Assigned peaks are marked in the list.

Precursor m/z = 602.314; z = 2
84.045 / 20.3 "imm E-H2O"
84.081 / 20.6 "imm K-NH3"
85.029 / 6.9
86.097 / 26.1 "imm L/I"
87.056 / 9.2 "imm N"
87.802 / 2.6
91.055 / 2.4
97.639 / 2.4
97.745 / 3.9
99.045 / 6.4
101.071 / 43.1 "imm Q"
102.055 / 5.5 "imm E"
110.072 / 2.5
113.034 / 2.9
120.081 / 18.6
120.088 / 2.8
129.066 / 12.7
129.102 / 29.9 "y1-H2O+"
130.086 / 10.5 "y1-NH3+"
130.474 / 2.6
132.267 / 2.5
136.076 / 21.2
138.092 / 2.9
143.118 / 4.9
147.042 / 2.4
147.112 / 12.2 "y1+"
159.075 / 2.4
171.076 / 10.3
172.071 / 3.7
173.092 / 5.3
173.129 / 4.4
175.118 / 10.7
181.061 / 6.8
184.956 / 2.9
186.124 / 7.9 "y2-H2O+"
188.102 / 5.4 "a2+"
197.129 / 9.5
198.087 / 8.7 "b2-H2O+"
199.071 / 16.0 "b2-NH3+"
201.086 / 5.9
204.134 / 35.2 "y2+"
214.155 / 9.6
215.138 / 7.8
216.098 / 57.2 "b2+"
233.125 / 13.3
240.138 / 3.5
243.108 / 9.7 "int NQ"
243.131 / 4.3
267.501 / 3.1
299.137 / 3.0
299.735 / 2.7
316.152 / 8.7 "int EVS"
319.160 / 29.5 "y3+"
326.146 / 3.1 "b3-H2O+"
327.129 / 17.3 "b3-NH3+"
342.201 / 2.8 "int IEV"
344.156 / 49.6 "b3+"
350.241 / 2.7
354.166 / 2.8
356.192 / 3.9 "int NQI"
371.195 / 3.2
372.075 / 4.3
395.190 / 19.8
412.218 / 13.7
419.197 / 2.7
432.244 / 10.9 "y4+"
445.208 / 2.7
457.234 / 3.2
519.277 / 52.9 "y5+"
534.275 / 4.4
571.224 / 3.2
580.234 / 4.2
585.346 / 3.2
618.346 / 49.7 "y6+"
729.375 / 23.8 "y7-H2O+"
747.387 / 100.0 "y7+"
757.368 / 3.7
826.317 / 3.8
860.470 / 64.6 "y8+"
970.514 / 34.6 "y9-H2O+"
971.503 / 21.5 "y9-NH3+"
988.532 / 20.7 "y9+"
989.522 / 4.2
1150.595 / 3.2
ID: TNQIEVSLN[+0.9840]GK (very high, 99%)
Modified residues: deamidation on N9; Intensity explained: 73%; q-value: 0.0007; Organism: Flavobacterium johnsoniae; Order not shown by the fragments: T1-N2

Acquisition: Sample: Flavobacterium johnsoniae. Conditions of this sample: strain: CJ1827 (streptomycin-resistant derivative of ATCC 17061); material: cell lysate; medium: Casitone Yeast Extract (CYE); extract: anti-GFP co-immunoprecipitation after DSSO cross-linking. The digest was prepared with trypsin. Recorded on Q Exactive Plus. Fragment peaks have been charge-reduced to 1+ wherever their charge could be determined.